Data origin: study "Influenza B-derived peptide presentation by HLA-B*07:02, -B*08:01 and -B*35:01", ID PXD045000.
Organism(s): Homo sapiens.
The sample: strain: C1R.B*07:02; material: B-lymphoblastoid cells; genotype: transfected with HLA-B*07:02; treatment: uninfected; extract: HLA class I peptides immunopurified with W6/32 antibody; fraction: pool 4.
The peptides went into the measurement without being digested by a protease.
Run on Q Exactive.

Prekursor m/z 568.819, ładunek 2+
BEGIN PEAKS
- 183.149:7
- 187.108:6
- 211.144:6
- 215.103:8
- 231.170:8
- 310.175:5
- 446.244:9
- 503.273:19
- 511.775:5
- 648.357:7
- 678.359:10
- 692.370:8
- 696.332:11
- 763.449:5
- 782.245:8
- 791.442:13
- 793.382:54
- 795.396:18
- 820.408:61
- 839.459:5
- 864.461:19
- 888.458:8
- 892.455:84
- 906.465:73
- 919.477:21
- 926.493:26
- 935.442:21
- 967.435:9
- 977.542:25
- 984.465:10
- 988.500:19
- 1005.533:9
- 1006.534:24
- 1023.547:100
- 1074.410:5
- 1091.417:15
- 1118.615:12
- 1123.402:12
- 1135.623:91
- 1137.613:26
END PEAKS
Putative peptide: LPSKEHVDVI (near certain)
Mods: none | Molecular formula: C51H85N13O16 | Theoretical neutral mass: 1135.6237 Da | Bonds covered: 7 of 9 | Source protein: Protein RRP5 homolog (PDCD11, Q14690) | Organism: Homo sapiens | Neutral mass: 1135.623 Da
Fragment annotation:
- y2, 231.170
- y7, 839.459
- y8, 926.493
- y9, 1023.547
- b2, 211.144
- b6, 692.370
- b7, 791.442
- b8, 906.465
- b9, 1005.533
- b9++, 503.273
- b8-H2O, 888.458
- b9-NH3, 988.500
- a2, 183.149
- a7, 763.449
- a9, 977.542
- internal-PSKEHV, 678.359